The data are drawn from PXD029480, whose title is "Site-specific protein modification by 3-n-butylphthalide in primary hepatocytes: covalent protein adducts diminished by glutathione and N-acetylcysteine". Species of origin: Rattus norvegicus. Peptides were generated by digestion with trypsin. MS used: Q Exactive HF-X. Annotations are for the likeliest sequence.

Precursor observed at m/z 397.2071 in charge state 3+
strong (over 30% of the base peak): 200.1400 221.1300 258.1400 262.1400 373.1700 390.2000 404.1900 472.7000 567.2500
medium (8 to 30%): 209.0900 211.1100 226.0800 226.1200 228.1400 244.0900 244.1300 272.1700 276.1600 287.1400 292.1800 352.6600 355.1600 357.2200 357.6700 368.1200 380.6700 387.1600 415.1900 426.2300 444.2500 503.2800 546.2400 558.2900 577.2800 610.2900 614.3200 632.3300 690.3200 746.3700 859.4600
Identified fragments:
y2	276.1600
y3	390.2000
y4	503.2800
y5	632.3300
y6	746.3700
y7	859.4600
b4	444.2500
b5	558.2900
y2-H2O	258.1400
y3-NH3	373.1700
y5-H2O	614.3200
b4-H2O	426.2300
Match: SDKLNEINEK (almost certain, 99%)
Theoretical neutral mass: 1188.5986 Da | Mass error: +0.7 ppm | Matched intensity: 30% | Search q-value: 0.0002 | Protein match: Carbamoyl-phosphate synthase [ammonia], mitochondrial (Cps1, P07756) | Taxon: Rattus norvegicus | Observed mass: 1188.599 Da | Specificity: one end was not made by the enzyme